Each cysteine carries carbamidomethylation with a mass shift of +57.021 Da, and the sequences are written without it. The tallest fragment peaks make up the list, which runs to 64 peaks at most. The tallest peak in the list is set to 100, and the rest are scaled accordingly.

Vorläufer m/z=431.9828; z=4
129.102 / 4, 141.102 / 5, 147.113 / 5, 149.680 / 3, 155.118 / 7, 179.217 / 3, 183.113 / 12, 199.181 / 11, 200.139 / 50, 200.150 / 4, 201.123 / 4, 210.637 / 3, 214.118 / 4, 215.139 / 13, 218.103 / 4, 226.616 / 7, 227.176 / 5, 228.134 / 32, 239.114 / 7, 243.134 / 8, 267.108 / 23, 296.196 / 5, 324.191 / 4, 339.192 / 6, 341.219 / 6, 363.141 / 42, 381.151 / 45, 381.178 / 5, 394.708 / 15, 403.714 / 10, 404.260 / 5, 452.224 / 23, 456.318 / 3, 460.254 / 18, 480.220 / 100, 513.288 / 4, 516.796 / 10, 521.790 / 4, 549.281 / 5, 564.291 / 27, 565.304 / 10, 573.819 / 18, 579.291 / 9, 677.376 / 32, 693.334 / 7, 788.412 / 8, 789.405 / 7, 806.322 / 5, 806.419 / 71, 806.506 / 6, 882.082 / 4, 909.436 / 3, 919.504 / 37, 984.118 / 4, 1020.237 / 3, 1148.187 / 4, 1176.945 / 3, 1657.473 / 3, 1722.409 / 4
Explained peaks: y1 (147.113), y3 (404.260), y4 (564.291), y5 (677.376), y5^2 (339.192), y8^2 (516.796), y9^2 (573.819), b2 (267.108), b3 (381.151), b4 (480.220), b5 (579.291), b6 (693.334), b7 (806.419), b7^2 (403.714), b8 (919.504), b8^2 (460.254), y1-H2O (129.102), y6-NH3 (789.405), y9-NH3^2 (565.304), b3-H2O (363.141), b7-H2O (788.412), b7-H2O^2 (394.708), a2 (239.114), a4 (452.224), internal LI-CO (199.181), internal NL-CO (200.139), internal NV (214.118), internal IE-CO (215.139), internal LI (227.176), internal NL (228.134), internal IE (243.134), internal NLI (341.219)
ID: HENVVNLIEICRTK (confident, 99%)
Modifications: only the fixed ones | Precursor error: -1.1 ppm | Backbone bonds with an ion: 11 of 13 | Organism: Trichoplusia ni | Order taken from the database: H1-E2, R12-T13

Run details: Sampled organism(s): Trichoplusia ni. Experimental condition: strain: High Five cells; material: purified recombinant human UBR4/KCMF1/CALM1 complex with copurified insect proteins; extract: HisTrap affinity and size-exclusion purification. The proteins underwent trypsin digestion. Peptides were fragmented with HCD and the spectra were recorded on Orbitrap Exploris 480.